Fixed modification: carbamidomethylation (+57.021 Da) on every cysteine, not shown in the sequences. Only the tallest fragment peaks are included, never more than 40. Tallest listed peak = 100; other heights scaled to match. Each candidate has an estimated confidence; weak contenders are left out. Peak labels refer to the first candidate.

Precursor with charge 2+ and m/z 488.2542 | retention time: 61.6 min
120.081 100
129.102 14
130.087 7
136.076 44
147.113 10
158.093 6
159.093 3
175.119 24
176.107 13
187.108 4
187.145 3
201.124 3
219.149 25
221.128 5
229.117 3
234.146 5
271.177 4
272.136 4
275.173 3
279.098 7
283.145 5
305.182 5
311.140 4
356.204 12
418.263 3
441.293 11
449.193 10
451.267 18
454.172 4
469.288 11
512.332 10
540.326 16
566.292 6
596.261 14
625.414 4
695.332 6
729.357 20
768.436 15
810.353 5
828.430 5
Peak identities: y(1)+ at 175.119 | y(3)+ at 451.267 | y(4)+ at 566.292 | y(5)+ at 729.357 | y(6)+ at 828.430 | y(1)-NH3+ at 158.093 | y(2)-NH3+ at 271.177 | a(2)+ at 219.149 | int YD at 279.098 | immonium F at 120.081 | immonium Y at 136.076
Putative peptide: FVYDYLR
Confidence: highly likely
PTMs: none
Elemental formula: C48H66N10O12
Calculated monoisotopic mass: 974.4862 Da
Mass error: +7.9 ppm
Matched intensity: 55%
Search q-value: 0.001
Protein: Peptidase, M20/M25/M40 family (TDE_0816, Q73PI3)
Stretches of unproven order: Y5-L6

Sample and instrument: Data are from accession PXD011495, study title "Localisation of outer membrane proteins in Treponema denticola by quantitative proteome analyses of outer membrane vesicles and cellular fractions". Taxon: Treponema denticola ATCC 35405. The enzyme used for digestion was trypsin. The instrument in this experiment was Q Exactive; ions were fragmented by HCD.